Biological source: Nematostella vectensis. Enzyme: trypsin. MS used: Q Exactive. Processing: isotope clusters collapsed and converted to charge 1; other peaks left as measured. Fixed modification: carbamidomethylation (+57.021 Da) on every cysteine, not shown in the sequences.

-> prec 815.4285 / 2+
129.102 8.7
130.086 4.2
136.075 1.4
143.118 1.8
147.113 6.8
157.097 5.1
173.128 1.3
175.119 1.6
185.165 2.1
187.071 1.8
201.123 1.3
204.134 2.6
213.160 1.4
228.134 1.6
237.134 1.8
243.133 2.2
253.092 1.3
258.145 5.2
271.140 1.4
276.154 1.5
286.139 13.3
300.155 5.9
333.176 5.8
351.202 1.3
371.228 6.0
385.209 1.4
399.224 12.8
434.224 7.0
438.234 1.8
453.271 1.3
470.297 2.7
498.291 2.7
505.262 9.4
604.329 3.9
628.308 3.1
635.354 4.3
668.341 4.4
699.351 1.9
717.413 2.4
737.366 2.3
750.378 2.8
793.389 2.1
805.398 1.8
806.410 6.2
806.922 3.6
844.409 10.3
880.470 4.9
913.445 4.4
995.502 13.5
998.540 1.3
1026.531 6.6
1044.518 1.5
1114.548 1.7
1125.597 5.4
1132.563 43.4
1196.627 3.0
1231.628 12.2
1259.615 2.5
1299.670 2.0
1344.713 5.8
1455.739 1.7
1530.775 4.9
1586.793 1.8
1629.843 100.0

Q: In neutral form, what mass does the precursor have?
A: Computed: 1628.842 Da. Method: (m/z − 1.00728) × 2.

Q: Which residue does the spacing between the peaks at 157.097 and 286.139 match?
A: The interval measures 129.042 and matches glutamate (E), residue mass 129.043.

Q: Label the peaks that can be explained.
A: y1+ = 147.113, y2+ = 276.154, y3+ = 333.176, y4+ = 434.224, y5+ = 505.262, y6+ = 604.329, y7+ = 717.413, y8+ = 880.470, y9+ = 995.502, y10+ = 1132.563, y11+ = 1231.628, y12+ = 1344.713, y14+ = 1530.775, b2+ = 157.097, b3+ = 286.139, b4+ = 399.224, b5+ = 498.291, b6+ = 635.354, b7+ = 750.378, b8+ = 913.445, b9+ = 1026.531, b10+ = 1125.597, b11+ = 1196.627, y1-NH3+ = 130.086, y10-H2O+ = 1114.548, y13-H2O+ = 1455.739, a2+ = 129.102, a3+ = 258.145, a4+ = 371.228, a5+ = 470.297, parent+ = 1629.843, internal LV-CO = 185.165, internal GE = 187.071, internal LV = 213.160, internal VH = 237.134, internal EL = 243.133, internal HD = 253.092, internal GEL = 300.155, immonium Y = 136.075

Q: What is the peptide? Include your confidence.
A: VGELVHDYLVATGEK [99%]

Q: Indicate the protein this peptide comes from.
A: RING-type E3 ubiquitin transferase (NEMVEDRAFT_v1g244505, A7SDG7), residues 330 to 344.

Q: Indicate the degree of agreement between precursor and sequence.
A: Error +0.9 ppm vs. calculated m/z 815.4278.

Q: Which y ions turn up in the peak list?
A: y1, y2, y3, y4, y5, y6, y7, y8, y9, y10, y11, y12 and y14.